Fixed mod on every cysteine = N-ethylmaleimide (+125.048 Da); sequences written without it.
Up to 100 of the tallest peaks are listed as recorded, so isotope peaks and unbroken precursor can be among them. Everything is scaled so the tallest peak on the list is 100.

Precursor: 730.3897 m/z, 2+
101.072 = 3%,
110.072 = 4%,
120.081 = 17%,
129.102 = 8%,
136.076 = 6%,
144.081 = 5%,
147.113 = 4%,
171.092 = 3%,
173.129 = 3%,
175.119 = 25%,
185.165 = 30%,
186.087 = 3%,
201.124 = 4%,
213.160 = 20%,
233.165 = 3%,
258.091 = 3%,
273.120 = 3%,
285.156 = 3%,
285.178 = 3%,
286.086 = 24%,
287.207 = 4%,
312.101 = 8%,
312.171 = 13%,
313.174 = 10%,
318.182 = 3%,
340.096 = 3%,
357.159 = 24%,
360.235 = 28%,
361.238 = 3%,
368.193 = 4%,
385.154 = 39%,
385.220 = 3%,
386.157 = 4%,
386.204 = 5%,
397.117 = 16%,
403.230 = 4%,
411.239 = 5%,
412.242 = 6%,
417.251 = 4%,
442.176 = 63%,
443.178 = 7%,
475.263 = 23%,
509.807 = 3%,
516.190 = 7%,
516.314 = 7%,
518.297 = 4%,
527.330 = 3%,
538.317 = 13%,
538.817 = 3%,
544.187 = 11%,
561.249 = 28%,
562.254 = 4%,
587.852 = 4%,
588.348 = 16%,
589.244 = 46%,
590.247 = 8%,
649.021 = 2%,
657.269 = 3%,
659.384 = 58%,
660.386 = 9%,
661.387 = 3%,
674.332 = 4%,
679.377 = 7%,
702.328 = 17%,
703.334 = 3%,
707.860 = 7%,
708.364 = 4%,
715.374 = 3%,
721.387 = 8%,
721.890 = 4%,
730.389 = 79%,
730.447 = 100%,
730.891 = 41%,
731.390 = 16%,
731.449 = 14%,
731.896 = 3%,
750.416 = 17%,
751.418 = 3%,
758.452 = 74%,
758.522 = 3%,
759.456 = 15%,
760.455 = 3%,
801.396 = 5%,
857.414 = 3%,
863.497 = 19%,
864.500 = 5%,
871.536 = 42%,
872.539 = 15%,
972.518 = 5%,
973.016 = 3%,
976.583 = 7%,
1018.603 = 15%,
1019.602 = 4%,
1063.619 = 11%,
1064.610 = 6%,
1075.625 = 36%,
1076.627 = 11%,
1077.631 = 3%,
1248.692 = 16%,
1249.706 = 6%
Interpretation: CGVGFIVAIDGKR
Estimated confidence: confident, 99%
Other contenders: none
PTMs: only the fixed ones
Chemical formula: C65H106N18O18S
Theoretical neutral mass: 1458.7653 Da
Explained intensity: 69%
Backbone bonds with an ion: 10 of 12
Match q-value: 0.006
Order taken from the database: C1-G2, G11-K12
Fragment annotation: 120.08 (Imm-F), 175.12 (y1), 185.17 (internal-IV-CO), 213.16 (internal-IV), 258.09 (a2), 286.09 (b2), 318.18 (internal-GFI), 357.16 (a3), 360.24 (y3), 361.24 (y3 M+1), 385.15 (b3), 386.16 (b3 M+1), 417.25 (internal-VGFI), 442.18 (b4), 443.18 (b4 M+1), 475.26 (y4), 509.81 (y9^2+), 538.32 (y10^2+), 538.82 (y10^2+ M+1), 561.25 (a5), 562.25 (a5 M+1), 587.85 (y11^2+), 588.35 (y5), 589.24 (b5), 590.25 (b5 M+1), 659.38 (y6), 660.39 (y6 M+1), 661.39 (y6 M+2), 674.33 (a6), 702.33 (b6), 703.33 (b6 M+1), 721.39 (parent-H2O^2+), 721.89 (parent-H2O^2+ M+1), 730.39 (parent^2+), 730.89 (parent^2+ M+1), 731.39 (parent^2+ M+2), 731.90 (parent^2+ M+3), 758.45 (y7), 759.46 (y7 M+1), 760.46 (y7 M+2), 801.40 (b7), 871.54 (y8), 872.54 (y8 M+1), 1018.60 (y9), 1019.60 (y9 M+1), 1075.63 (y10), 1076.63 (y10 M+1), 1077.63 (y10 M+2)

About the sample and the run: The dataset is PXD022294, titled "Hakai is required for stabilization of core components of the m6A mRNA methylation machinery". organism=Drosophila melanogaster. Recorded for this sample: strain: S2R+; material: cells; genotype: control knockdown (lacZ dsRNA). The digesting enzyme was trypsin. The spectra come from Q Exactive Plus, and fragmentation was by HCD.